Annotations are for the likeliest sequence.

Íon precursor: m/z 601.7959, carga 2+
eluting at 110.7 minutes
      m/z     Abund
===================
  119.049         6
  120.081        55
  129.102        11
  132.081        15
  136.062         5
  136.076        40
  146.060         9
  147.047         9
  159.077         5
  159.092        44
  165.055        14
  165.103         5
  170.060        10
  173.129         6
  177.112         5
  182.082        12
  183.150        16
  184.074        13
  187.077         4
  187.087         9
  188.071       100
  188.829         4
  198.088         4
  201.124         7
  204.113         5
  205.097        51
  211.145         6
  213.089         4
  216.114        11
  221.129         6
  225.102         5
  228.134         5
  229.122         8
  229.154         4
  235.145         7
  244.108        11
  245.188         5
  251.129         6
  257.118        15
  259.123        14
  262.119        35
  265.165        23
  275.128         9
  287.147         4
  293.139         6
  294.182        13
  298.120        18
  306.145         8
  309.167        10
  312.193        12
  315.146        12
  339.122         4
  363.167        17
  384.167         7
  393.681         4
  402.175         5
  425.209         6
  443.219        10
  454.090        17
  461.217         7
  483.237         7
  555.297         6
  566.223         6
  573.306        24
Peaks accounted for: {"y(1)": 205.097, "y(2)": 262.119, "y(3)": 363.167, "y(5)": 573.306, "b(2)": 315.146, "b(3)": 402.175, "y(1)-H2O": 187.087, "y(2)-H2O": 244.108, "y(5)-H2O": 555.297, "b(2)-NH3": 298.120, "b(3)-H2O": 384.167, "b(4)-H2O": 483.237, "a(2)": 287.147, "internal PLT-H2O": 294.182, "internal PLT": 312.193, "W immonium": 159.092}
Sequences that fit: {"WQSVEPLTGW": "very high"}
Formula: C57H79N13O16; Mass error: +0.4 ppm; Matched intensity: 33%; Neutral mass: 1201.577 Da; Order not fixed by the main ion series: W1-Q2, V4-E5, P6-L7

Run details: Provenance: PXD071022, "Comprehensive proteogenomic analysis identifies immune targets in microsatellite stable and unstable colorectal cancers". The biological material was derived from Homo sapiens. Recorded for this sample: material: primary tumor tissue (colon); clinical group: gastrointestinal stromal tumor; extract: HLA class I peptides (W6/32 immunoprecipitation). Take into account that no protease digestion was applied to these peptides. Run on Orbitrap Ascend.